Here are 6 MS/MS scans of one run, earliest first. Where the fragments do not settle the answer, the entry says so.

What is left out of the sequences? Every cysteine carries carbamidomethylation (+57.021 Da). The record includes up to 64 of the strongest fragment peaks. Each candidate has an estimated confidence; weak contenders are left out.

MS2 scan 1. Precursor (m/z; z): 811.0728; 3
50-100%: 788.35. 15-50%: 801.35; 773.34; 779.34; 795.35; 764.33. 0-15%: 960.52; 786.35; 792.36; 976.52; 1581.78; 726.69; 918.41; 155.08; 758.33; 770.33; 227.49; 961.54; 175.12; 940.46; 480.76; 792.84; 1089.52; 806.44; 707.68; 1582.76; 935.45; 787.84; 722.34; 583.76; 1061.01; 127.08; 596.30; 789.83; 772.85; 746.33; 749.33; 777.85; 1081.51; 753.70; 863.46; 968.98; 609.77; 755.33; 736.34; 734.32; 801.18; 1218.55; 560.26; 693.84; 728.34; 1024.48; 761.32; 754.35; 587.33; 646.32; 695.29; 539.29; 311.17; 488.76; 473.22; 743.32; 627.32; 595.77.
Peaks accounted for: 175.12 = y1 +R, 539.29 = y5, 596.30 = y6 +G, 806.44 = y8 +PI, 863.46 = y9 +G, 960.52 = y10 +P, 480.76 = y10²⁺, 940.46 = y20²⁺, 968.98 = y21²⁺ +G, 1061.01 = y23²⁺ +PS, 1089.52 = y24²⁺ +G, 155.08 = b2 +GP, 311.17 = b4 +VG, 560.26 = b13²⁺, 595.77 = b14²⁺ +A, 736.34 = b17²⁺ +SGH, 127.08 = a2
Proposed peptide: GPVGPSGPP(+15.99)GKDGASGHPGPIGPP(+15.99)GPR
Match confidence: doubtful

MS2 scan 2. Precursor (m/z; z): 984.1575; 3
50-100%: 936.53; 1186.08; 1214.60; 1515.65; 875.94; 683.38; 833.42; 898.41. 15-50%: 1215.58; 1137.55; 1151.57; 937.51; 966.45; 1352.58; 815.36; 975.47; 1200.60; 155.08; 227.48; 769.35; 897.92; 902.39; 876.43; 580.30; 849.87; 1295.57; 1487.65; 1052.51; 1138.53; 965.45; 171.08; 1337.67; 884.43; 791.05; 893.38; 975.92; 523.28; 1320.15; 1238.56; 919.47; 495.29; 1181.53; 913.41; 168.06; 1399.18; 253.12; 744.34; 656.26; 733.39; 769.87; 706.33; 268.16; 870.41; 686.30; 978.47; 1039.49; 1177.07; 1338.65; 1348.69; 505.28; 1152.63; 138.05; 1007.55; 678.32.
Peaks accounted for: 683.38 = y7, 936.53 = y10 +PGV, 1007.55 = y11 +A, 1337.67 = y15, 733.39 = y16²⁺ +K, 875.94 = y19²⁺ +P(+15.99)GD, 1052.51 = y23²⁺, 1137.55 = y25²⁺ +P(+15.99)G, 1186.08 = y26²⁺ +P, 1214.60 = y27²⁺ +G, 155.08 = b2 +GP, 523.28 = b6, 580.30 = b7 +G, 1200.60 = b14, 1177.07 = y26-H2O²⁺, 505.28 = b6-H2O, 495.29 = a6, 978.47 = prec-NH3³⁺, 268.16 = int(GPI)
Proposed peptide: GPTGPIGPP(+15.99)GPAGQP(+15.99)GDKGESGAPGVP(+15.99)GIAGPR
Match confidence: doubtful

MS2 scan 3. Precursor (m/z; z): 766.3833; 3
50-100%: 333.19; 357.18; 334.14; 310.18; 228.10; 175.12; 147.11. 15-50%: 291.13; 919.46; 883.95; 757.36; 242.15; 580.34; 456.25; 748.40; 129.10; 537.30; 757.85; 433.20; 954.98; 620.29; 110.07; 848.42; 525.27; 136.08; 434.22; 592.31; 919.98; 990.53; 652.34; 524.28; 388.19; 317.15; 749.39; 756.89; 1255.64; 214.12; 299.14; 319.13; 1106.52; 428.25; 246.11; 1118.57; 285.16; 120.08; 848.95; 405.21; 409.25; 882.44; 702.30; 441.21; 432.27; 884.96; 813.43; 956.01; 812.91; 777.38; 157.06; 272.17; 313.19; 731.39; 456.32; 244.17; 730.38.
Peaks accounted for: 147.11 = y1 +K, 310.18 = y2 +Y, 537.30 = y5 +GGL, 652.34 = y6 +N(+0.98), 1118.57 = y10, 777.38 = y14²⁺, 812.91 = y15²⁺ +A, 848.42 = y16²⁺ +A, 883.95 = y17²⁺ +A, 919.46 = y18²⁺ +A, 954.98 = y19²⁺ +A, 246.11 = b3 +SSA, 317.15 = b4 +A, 388.19 = b5 +A, 129.10 = y1-H2O, 433.20 = y8-NH3²⁺, 157.06 = b2-H2O, 228.10 = b3-H2O, 299.14 = b4-H2O, 441.21 = b6-H2O, 749.39 = b17-H2O²⁺, 214.12 = int(AAA), 285.16 = int(AAAA), 110.07 = immonium H, 136.08 = immonium Y
Proposed peptide: SSAAAAAAAAGQIHHVTEN(+0.98)GGLYK with an M+1 precursor
Match confidence: fairly confident

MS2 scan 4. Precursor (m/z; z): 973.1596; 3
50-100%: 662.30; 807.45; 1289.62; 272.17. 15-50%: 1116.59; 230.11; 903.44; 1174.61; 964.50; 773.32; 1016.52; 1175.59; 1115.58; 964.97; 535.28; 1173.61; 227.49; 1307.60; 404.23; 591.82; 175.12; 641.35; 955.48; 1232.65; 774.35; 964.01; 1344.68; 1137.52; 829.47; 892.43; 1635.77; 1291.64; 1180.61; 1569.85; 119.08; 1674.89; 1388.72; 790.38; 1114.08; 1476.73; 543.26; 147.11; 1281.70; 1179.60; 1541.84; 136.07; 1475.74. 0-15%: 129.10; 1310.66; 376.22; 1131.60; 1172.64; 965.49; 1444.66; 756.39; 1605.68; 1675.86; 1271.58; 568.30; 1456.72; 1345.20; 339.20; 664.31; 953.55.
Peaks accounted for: 175.12 = y1 +R, 807.45 = y7, 404.23 = y7²⁺, 1174.61 = y10 +GFY, 1289.62 = y11 +N(+0.98), 1388.72 = y12 +V, 1475.74 = y13 +S, 1635.77 = y14 +C, 230.11 = b2 +TQ, 568.30 = b5 +PLQ, 535.28 = b9²⁺, 591.82 = b10²⁺ +L, 1281.70 = b11 +V, 641.35 = b11²⁺, 756.39 = b13-NH3²⁺, 964.97 = b17-H2O²⁺, 339.20 = int(QPL), 136.07 = immonium Y
Proposed peptide: TQPLQHHNLLVCSVN(+0.98)GFYPGHIEVR with an M+1 precursor
Match confidence: fairly confident

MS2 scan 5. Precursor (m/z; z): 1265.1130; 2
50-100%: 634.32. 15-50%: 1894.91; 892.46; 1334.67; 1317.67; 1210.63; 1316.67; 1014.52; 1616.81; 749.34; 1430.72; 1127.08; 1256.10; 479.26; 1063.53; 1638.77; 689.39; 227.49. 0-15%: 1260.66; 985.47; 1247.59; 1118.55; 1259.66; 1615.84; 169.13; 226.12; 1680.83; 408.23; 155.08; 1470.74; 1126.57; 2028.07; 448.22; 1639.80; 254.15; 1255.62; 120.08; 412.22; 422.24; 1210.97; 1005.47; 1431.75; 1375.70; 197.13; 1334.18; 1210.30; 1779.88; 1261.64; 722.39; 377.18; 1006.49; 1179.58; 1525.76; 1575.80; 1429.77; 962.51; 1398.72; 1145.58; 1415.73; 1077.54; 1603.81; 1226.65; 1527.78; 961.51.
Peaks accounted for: 408.23 = y3 +NFK, 634.32 = y5 +PE, 749.34 = y6 +D, 985.47 = y8 +HV, 1226.65 = y10 +KL, 1638.77 = y13 +HCD, 377.18 = b4, 448.22 = b5 +A, 1680.83 = b15, 1779.88 = b16 +V, 1894.91 = b17 +D, 1525.76 = b14-H2O, 1256.10 = prec-NH3²⁺, 120.08 = immonium F
Proposed peptide: GTFAALSELHCDKLHVDPENFK with an M+1 precursor
Match confidence: fairly confident

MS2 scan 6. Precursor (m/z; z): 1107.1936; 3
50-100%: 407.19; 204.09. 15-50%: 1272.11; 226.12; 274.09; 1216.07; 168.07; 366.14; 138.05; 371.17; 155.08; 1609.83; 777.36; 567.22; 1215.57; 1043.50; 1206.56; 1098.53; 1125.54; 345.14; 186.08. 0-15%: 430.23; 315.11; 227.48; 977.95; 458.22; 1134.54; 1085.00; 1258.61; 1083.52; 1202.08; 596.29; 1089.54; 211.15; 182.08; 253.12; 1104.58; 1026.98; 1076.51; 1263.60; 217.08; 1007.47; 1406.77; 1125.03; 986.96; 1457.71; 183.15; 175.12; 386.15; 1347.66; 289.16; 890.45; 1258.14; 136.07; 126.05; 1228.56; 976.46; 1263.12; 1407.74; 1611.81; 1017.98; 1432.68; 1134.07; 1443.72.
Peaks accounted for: 182.08 = y1 +Y, 253.12 = y2 +A, 407.19 = y4 +PG, 567.22 = y5 +C, 777.36 = y7 +PL, 890.45 = y8 +I, 986.96 = y18²⁺, 217.08 = b2 +SE, 345.14 = b4 +AG, 458.22 = b5 +L, 1104.58 = b11, 1347.66 = b13 +QD, 976.46 = b19²⁺, 1026.98 = b20²⁺ +T, 1083.52 = b21²⁺ +I, 1215.57 = b23²⁺ +TY, 1272.11 = b24²⁺ +I, 977.95 = y18-H2O²⁺, 1017.98 = b20-H2O²⁺, 1125.03 = b22-H2O²⁺, 1125.54 = b22-NH3²⁺, 1206.56 = b23-H2O²⁺, 1263.12 = b24-H2O²⁺, 1263.60 = b24-NH3²⁺, 430.23 = a5, 226.12 = int(PGA), 315.11 = int(CPG), 371.17 = int(PLC), 386.15 = int(CPGA), 596.29 = int(PLCPGA), 136.07 = immonium Y, 1216.07 = b23²⁺+i
Proposed peptide: SEAGLPAEVHIQDHGDGTHTITYIPLCPGAY
Match confidence: fairly confident

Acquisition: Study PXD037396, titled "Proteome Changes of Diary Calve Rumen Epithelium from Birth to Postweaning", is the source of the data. Species sampled: Bos taurus. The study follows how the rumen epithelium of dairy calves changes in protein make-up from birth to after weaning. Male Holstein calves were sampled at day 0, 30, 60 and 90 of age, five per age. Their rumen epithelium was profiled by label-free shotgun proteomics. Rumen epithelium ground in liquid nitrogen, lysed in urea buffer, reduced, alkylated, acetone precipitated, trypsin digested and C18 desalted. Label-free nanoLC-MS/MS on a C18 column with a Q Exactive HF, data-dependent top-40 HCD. Conditions of this sample: strain: Holstein; material: rumen epithelium. Protease: trypsin. MS2 spectra: HCD, acquired on Q Exactive HF.